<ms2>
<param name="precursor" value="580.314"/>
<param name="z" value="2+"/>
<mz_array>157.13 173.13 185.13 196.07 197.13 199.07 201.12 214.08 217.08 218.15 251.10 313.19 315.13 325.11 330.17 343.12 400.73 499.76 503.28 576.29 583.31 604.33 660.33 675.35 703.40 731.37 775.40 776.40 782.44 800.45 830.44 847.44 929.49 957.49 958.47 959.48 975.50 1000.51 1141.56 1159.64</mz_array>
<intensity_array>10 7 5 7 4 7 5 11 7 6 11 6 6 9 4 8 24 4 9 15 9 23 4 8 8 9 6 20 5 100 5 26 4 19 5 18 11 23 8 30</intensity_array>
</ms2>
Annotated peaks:
  576.29 y5
  675.35 y6 +V
  776.40 y7 +T
  847.44 y8 +A
  975.50 y9 +Q
  185.13 b2 +AL
  313.19 b3 +Q
  957.49 y9-18
  958.47 y9-17
  157.13 a2
Candidate: ALQATVGNSYK[+8.0142]
Conf.: 99%
Other candidates: nothing close
PTMs: a heavy SILAC label on K11 | Chemical formula: C44[13C]6H82N12[15N]2O17 | Backbone bonds with an ion: 5 of 10 | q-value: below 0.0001 | Taxon: Homo sapiens | Precursor neutral mass: 1158.613 Da | Residues the ladder does not order: A1-L2, G7-K11

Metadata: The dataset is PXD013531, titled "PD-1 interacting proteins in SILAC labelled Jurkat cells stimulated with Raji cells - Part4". organism=Homo sapiens. Recorded for this sample: strain: Jurkat T cells with heavy-labelled Raji B cells; material: PD-1-OST affinity-purified complexes from cell lysate; extract: Strep-Tactin affinity purification. Enzyme: trypsin. Mass spectrometer: Orbitrap Fusion Lumos. Processing: isotope clusters collapsed and converted to charge 1; other peaks left as measured.